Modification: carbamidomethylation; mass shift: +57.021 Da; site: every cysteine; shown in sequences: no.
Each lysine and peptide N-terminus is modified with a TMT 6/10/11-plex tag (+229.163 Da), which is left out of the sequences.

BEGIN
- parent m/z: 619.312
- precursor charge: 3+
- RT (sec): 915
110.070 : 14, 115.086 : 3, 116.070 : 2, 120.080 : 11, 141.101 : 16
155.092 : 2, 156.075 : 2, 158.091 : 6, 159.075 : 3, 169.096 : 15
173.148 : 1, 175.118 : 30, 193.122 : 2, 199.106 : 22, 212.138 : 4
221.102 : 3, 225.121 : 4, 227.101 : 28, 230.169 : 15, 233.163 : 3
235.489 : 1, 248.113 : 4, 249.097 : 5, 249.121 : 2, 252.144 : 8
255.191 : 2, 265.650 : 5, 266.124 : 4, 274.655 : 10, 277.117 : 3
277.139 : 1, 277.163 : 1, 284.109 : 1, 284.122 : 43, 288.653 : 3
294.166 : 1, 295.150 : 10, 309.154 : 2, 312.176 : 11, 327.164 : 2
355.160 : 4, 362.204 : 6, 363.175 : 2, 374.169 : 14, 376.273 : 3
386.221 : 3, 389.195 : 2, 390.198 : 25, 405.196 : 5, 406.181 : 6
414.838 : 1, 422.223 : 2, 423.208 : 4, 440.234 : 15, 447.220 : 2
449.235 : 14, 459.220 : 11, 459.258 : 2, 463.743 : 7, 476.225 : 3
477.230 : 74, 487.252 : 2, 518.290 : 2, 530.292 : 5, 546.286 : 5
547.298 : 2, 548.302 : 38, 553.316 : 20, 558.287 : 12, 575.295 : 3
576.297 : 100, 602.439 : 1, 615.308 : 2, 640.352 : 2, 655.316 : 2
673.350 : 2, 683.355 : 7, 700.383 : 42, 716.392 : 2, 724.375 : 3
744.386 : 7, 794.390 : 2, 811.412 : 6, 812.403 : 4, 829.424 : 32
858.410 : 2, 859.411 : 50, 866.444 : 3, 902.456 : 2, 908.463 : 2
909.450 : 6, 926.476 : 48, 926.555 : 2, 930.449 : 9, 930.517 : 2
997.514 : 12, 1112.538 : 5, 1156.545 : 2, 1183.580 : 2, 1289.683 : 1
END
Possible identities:
- CSVPADAPEFIQHR (confident, 99%)
Mods: only the fixed ones | Elemental formula: C78[13C]4H127N22[15N]O24S | Intensity explained: 86% | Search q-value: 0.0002 | Observed mass: 1854.914 Da
Fragment assignments:
y1 +R	175.12
y2 +H	312.18
y3 +Q	440.23
y4 +I	553.32
y4(2+)	277.16
y5 +F	700.38
y6 +E	829.42
y7 +P	926.48
y7(2+)	463.74
y8 +A	997.51
y9 +D	1112.54
y10 +A	1183.58
b1 +C	390.20
b2 +S	477.23
b3 +V	576.30
b4 +P	673.35
b5 +A	744.39
b6 +D	859.41
b7 +A	930.45
b9 +PE	1156.55
y1-NH3	158.09
y2-H2O	294.17
y2-NH3	295.15
y3-H2O	422.22
y3-NH3	423.21
y5-NH3	683.36
y6-H2O	811.41
y6-NH3	812.40
y7-H2O	908.46
y7-NH3	909.45
b2-H2O	459.22
b3-H2O	558.29
a1	362.20
a2	449.24
a3	548.30
a5	716.39
a7	902.46
internal-PA-CO	141.10
internal-PA	169.10
internal-PE-CO	199.11
internal-PE	227.10
internal-EF-CO	249.12
internal-QH	266.12
internal-EF	277.12
internal-PAD	284.12
internal-PADA	355.16
internal-PEF	374.17
internal-PEFI	487.25
internal-PEFIQ	615.31
imm. H	110.07
imm. F	120.08
cleaved tag	230.17

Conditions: The digesting enzyme was trypsin. Spectra were acquired by HCD fragmentation.